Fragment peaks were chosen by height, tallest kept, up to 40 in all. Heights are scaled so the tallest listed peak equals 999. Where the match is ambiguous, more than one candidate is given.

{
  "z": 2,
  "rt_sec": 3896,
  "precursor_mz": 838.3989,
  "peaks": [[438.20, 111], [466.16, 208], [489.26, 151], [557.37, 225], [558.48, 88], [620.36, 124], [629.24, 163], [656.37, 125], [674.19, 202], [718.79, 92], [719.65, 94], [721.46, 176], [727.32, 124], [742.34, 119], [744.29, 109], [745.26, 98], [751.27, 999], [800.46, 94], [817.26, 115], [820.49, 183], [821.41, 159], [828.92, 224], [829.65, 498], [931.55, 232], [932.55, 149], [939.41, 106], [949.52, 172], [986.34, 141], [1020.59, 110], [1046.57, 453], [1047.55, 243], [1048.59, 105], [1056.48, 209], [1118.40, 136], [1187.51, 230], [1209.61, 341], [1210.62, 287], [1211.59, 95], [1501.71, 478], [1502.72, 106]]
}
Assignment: [Gln->pyro-Glu]-QQGPDFATEVMSQVR
Confidence: probable
Modifications: cyclisation to pyroglutamate on the N-terminus
Formula: C71H110N20O25S
Bond coverage: 6 of 14
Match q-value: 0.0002
Species: Acidithiobacillus caldus
Observed mass: 1674.783 Da
Peaks accounted for:
y_4 489.26
y_5 620.36
b_6 656.37
y_13++ 718.79
b_7 727.32
parent-H2O++ 829.65
y_8-H2O 931.55
y_8-H2O isotope 932.55
b_9-H2O 939.41
y_8 949.52
y_9 1020.59
b_10 1056.48
b_11 1187.51
b_14 1501.71
b_14 isotope 1502.72

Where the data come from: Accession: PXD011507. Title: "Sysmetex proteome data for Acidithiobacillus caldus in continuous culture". Source species: Acidithiobacillus caldus. Sample details: strain: DSM 8584; genome: GCF_000175575.2; setting: axenic continuous culture, 38 °C; medium: Mackintosh basal salt medium with 5 mM potassium tetrathionate, pH 2.0. The peptides come from proteins digested with trypsin. The mass spectrometer used was LTQ Orbitrap Elite, with CID as the fragmentation method. Expect fragment mass errors of up to 0.5 m/z.